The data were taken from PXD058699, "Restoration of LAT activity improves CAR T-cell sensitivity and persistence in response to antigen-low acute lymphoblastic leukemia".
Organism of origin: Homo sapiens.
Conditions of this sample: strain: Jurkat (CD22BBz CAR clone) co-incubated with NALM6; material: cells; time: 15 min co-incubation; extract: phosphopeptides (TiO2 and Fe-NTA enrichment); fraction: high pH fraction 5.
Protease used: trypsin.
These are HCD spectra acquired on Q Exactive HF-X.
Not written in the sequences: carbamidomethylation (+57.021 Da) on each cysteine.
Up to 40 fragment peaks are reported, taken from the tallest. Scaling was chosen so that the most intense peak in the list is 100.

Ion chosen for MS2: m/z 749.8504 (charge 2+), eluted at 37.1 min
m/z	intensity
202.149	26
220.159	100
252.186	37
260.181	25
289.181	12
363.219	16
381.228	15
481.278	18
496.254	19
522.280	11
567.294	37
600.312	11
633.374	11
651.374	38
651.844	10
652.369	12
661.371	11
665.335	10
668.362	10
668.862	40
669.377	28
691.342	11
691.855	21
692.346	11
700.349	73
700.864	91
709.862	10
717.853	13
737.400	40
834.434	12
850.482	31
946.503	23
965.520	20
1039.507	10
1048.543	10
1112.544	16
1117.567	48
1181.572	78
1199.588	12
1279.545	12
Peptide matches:
1. SK[+4.0251]S[+79.9663]M[+15.9949]DLGIADETK[+4.0251] (strong)
Error: -0.7 ppm
Bonds covered: 8 of 12
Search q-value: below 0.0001
Protein's organism: Homo sapiens
Order not fixed by the main ion series: S1-K2, M4-D5, G7-I8, T12-K13
Assignments:
220.159: b2
700.864: parent-H3PO4++
1181.572: y11-H3PO4
737.400: y7
567.294: y5
252.186: y2
850.482: y8
202.149: b2-H2O
496.254: y4
1112.544: y10
363.219: y3-H2O
381.228: y3
717.853: parent-CH4SO++
289.181: b3-H3PO4
834.434: b8-H3PO4
1279.545: y11
1048.543: y10-CH4SO